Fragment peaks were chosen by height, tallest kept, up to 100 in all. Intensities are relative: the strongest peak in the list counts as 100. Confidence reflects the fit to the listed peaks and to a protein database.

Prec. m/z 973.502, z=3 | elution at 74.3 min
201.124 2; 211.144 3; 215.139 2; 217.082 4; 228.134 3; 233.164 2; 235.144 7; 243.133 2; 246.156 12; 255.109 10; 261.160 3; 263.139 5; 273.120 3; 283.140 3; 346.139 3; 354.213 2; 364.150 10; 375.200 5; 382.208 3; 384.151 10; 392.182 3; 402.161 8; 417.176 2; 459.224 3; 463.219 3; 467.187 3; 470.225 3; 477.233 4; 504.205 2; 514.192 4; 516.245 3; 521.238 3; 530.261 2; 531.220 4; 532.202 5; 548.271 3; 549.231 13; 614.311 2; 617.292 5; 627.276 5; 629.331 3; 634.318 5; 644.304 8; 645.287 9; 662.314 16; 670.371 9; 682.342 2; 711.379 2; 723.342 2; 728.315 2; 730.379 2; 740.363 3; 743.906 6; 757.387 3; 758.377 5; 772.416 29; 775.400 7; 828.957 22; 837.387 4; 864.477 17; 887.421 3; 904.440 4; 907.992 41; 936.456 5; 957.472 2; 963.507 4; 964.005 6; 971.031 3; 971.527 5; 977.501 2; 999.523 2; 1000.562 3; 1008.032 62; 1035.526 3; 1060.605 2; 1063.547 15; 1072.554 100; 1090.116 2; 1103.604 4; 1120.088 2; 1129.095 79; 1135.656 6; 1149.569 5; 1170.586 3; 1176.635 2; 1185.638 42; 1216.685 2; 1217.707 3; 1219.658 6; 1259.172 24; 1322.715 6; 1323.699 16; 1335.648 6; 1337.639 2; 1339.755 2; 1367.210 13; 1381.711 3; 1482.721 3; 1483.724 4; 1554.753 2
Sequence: NASEFLIEAESALGFPIEVIAGREEAR
Match probability: 0.99
Alternative assignments: none
PTMs: none
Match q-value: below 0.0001
Protein: Exopolyphosphatase (ppx, Q0K8Z6)
Position in protein: 100-126
Neutral mass: 2917.484 Da
Order taken from the database: N1-A2, A9-E10, P16-E18, V19-E24, A26-R27
Labelled peaks:
- 211.144: internal PI
- 215.139: internal IE-28
- 217.082: internal SE
- 233.164: internal FL-28
- 243.133: internal IE
- 246.156: y2
- 255.109: b3-18
- 261.160: internal FL
- 273.120: b3
- 346.139: internal SEF-18
- 364.150: internal SEF
- 375.200: y3
- 384.151: b4-18
- 402.161: b4
- 477.233: internal SEFL
- 521.238: a5
- 531.220: b5-18
- 532.202: b5-17
- 549.231: b5
- 634.318: a6
- 644.304: b6-18
- 645.287: b6-17
- 662.314: b6
- 670.371: y12^2
- 743.906: y13^2
- 757.387: b7-18
- 758.377: b7-17
- 772.416: y14^2
- 775.400: b7
- 828.957: y15^2
- 864.477: y16^2
- 887.421: b8-17
- 904.440: b8
- 907.992: y17^2
- 957.472: b9-18
- 963.507: y18-18^2
- 964.005: y18-17^2
- 999.523: y19-17^2
- 1000.562: y9
- 1008.032: y19^2
- 1063.547: y20-18^2
- 1072.554: y20^2
- 1120.088: y21-18^2
- 1129.095: y21^2
- 1176.635: y22-18^2
- 1185.638: y22^2
- 1259.172: y23^2
- 1322.715: y12-17
- 1323.699: y24^2
- 1367.210: y25^2

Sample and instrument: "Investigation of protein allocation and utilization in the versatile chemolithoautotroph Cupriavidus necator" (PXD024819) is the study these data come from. Biological source: Cupriavidus necator H16. The sample: strain: H16 (DSM 428); genome: GCA_000009285.2; material: whole cells; setting: chemostat steady state; medium: minimal medium, ammonium limitation (fructose carbon source); dilution rate: 0.20 per hour. The proteins had been digested by trypsin. Fragmentation: HCD; instrument: Q Exactive HF.